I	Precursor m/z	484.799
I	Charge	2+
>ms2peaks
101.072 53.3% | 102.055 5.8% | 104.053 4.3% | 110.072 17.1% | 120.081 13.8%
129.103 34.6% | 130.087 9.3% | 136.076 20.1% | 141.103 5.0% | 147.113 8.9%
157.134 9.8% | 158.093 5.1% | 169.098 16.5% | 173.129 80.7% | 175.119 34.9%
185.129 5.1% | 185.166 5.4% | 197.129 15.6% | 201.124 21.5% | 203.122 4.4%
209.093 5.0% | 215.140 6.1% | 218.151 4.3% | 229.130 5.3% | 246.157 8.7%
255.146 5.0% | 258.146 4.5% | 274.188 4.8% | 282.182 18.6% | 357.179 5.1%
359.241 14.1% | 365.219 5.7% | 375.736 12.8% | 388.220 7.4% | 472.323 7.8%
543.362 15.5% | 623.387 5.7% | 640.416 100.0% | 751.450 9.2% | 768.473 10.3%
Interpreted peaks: imm(Q) 101.072, internal PA-CO 141.103, internal AI-CO 157.134, y1-NH3 158.093, internal PA 169.098, a2 173.129, y1 175.119, internal AI 185.129, b2 201.124, y2-NH3 229.130, y2 246.157, internal PAI 282.182, y3 359.241, y4 472.323, y5 543.362, y6-NH3 623.387, y6 640.416, y7-NH3 751.450, y7 768.473
Rank 1: SLQPAIIAR (prob. 0.99)
PTMs: none
Monoisotopic mass: 967.5815 Da
Explained intensity: 68%
Cleavages seen: 7 of 8
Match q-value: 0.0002
Source protein: Cell division cycle protein 123 (NCU06497, Q7RYH8)
Residues: 272-280
Protein's organism: Neurospora crassa
Residues the ladder does not order: S1-L2

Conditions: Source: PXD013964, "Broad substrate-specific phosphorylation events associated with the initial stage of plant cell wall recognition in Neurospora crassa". Sample species: Neurospora crassa. Recorded for this sample: strain: FGSC 2489; genotype: wild type; medium: Vogel's salts, pre-grown on 2% sucrose; treatment: cellobiose; dose: 0.5%; time: 2 minute. Proteolysis was carried out with trypsin. These spectra were measured on Q Exactive.